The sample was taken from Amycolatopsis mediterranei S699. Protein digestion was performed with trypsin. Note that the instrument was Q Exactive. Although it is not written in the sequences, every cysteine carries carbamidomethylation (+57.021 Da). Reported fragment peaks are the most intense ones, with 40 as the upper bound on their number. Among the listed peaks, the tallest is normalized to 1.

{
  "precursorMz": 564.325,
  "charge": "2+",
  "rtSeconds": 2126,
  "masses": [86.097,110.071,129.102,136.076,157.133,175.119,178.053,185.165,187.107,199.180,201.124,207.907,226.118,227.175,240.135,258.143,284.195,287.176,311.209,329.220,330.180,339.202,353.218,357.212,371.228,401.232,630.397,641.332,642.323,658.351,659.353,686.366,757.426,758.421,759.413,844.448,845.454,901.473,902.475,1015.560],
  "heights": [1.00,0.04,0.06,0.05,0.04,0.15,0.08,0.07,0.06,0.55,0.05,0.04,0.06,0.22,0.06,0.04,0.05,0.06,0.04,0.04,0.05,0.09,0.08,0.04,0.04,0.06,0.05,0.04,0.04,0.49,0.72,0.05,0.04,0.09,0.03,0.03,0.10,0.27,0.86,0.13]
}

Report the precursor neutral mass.
Neutral mass = 2 × (m/z − 1.00728) = 1126.635 Da.

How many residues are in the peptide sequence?
Number of residues: 11.

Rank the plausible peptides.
{"ILGSVPSEVAR": "very strong, 99%"}

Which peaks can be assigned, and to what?
86.097 imm(L/I)
175.119 y1
187.107 internal-SV
199.180 a2
227.175 b2
240.135 internal-LGS-H2O
258.143 internal-LGS
284.195 b3
353.218 b4-H2O
357.212 internal-LGSV
371.228 b4
658.351 y6
757.426 y7
844.448 y8
901.473 y9

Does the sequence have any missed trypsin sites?
There are none.

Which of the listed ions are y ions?
y1, y6, y7, y8 and y9.